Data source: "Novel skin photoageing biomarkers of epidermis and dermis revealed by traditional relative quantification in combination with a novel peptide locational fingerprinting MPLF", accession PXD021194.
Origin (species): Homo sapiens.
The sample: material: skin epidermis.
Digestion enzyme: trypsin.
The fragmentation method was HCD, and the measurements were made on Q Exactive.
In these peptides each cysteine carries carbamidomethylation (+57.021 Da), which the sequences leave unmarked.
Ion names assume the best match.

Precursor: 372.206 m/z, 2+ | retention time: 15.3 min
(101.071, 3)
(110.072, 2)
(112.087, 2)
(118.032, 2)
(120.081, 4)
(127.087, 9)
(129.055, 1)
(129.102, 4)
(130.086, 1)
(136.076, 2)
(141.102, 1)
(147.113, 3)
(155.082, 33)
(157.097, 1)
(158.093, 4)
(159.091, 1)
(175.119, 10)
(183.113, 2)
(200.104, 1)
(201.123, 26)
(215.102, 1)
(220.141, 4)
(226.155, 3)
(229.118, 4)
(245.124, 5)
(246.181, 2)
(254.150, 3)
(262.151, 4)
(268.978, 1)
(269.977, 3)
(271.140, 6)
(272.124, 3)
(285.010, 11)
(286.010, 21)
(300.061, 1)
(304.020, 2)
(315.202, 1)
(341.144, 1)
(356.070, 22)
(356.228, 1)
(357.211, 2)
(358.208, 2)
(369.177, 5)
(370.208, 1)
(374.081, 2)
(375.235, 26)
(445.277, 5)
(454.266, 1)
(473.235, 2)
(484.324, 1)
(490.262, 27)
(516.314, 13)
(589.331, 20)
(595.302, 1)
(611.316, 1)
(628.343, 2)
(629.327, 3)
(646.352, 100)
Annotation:
  112.09 immonium R-NH3
  127.09 a2
  129.10 int GV-CO
  155.08 b2
  157.10 int GV
  158.09 y1-NH3
  175.12 y1
  183.11 int LS-H2O
  201.12 int LS
  215.10 int VD
  226.16 a3
  229.12 int DL
  245.12 y2-NH3
  254.15 b3
  262.15 y2
  272.12 int GVD
  358.21 y3-NH3
  369.18 b4
  375.24 y3
  473.24 y4-NH3
  490.26 y4
  589.33 y5
  628.34 y6-H2O
  629.33 y6-NH3
  646.35 y6
Sequence: PGVDLSR [secure]
Elemental formula: C31H54N10O11
Theoretical neutral mass: 742.3974 Da
Intensity explained: 71%
Cleavages seen: 6 of 6
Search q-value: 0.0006
Measured neutral mass: 742.397 Da
Peptide ends: one end was not made by the enzyme